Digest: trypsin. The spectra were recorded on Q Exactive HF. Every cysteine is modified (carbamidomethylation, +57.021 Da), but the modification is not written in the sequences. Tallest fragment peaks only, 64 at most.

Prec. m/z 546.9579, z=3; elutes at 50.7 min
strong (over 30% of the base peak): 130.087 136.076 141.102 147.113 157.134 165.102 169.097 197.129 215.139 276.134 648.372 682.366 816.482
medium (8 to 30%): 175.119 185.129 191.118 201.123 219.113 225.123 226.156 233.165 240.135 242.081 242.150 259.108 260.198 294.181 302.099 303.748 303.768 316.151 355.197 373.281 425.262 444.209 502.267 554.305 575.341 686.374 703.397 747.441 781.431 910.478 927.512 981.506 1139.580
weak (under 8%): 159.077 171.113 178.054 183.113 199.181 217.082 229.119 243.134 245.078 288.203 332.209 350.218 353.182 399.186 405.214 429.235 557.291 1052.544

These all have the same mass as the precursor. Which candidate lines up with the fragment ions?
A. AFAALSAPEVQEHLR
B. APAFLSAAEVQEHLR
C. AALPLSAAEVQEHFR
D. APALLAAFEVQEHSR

Answer: B, APAFLSAAEVQEHLR.

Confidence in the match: 0.99
Annotated peaks: a2 141.10 | b2 169.10 | y5 682.37 | y1 175.12 | y8 981.51 | y6 781.43 | y4 554.31 | y10 1139.58 | y7 910.48 | b3 240.14 | y3 425.26 | y9 1052.54 | y2 288.20